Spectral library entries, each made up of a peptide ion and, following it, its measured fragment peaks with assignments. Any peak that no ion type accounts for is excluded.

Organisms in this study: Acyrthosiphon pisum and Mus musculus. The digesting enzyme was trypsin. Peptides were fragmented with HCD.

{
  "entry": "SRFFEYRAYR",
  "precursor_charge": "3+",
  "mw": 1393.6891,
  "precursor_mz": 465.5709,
  "mass": [112.087, 120.081, 136.076, 158.092, 175.119, 227.114, 244.140, 338.182, 364.696, 391.209, 409.220, 502.751, 510.282, 538.276, 548.293, 576.285, 639.325, 667.320, 711.356],
  "rel": [20.6, 100.0, 84.1, 22.5, 61.6, 30.6, 16.2, 12.1, 70.1, 14.4, 33.9, 14.7, 13.0, 17.5, 15.8, 39.6, 29.6, 37.6, 20.0],
  "ann": ["R-NH3 immonium", "F immonium", "Y immonium", "y1-NH3", "y1", "b2-NH3", "b2", "y2", "y5++", "b3", "y3", "y7++", "a4", "b4", "y4-NH3", "y8++", "a5", "b5", "y5-NH3"]
}
Probability: 0.99

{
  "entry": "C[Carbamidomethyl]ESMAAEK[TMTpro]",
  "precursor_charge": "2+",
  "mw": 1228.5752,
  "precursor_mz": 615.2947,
  "mass": [143.081, 191.085, 219.080, 262.086, 272.070, 290.081, 290.117, 305.215, 359.102, 377.113, 451.320, 490.143, 562.352, 580.363, 651.400, 722.436, 853.477, 940.509],
  "rel": [8.1, 8.2, 9.1, 48.8, 6.7, 62.9, 10.3, 13.9, 57.6, 89.3, 65.9, 9.4, 10.6, 67.2, 100.0, 88.9, 21.7, 34.7],
  "ann": ["internal AA", "internal SM-CO", "internal SM", "a2", "b2-H2O", "b2", "internal SMA", "intact tag", "b3-H2O", "b3", "y1", "b4-H2O", "y2-H2O", "y2", "y3", "y4", "y5", "y6"]
}
Probability: 0.99